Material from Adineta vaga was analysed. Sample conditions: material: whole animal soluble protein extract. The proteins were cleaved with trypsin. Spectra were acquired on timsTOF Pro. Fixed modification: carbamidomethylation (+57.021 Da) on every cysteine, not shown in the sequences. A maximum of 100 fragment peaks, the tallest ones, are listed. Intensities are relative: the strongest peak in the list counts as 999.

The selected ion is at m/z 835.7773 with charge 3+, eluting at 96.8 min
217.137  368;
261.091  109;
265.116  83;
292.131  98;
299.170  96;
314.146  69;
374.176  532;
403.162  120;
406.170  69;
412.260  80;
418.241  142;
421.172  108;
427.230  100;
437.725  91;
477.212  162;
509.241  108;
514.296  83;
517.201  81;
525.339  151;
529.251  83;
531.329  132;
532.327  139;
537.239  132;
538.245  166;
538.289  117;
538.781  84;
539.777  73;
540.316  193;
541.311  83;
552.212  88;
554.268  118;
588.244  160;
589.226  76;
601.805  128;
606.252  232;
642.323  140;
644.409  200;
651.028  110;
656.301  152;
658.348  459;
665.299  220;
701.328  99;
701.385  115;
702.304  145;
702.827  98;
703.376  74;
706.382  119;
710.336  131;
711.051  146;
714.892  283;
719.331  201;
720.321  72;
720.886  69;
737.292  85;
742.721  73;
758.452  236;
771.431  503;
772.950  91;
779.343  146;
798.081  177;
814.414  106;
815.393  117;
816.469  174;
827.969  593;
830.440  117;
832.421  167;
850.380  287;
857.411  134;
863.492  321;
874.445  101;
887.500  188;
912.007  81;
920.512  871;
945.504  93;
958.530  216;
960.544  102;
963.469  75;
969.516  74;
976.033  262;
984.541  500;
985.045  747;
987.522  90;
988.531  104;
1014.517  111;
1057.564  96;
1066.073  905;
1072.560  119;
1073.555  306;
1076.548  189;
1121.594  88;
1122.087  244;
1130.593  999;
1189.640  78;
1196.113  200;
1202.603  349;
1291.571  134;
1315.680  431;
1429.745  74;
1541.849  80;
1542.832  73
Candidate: LM(+15.99)QYPDSILIIEDAENIIKDR
Certainty: low
Other contenders: LMQYP(+15.99)DSILIIEDAENIIKDR - very low
The peaks do not settle the modification site.
What each peak is for the leading candidate:
mz,ion
418.241,y3
531.329,y4
644.409,y5
758.452,y6
887.500,y7
958.530,y8
1073.555,y9
1202.603,y10
601.805,y10^2+
1315.680,y11
658.348,y11^2+
714.892,y12^2+
1541.849,y13
771.431,y13^2+
827.969,y14^2+
514.296,y4-NH3
706.382,y12-NH3^2+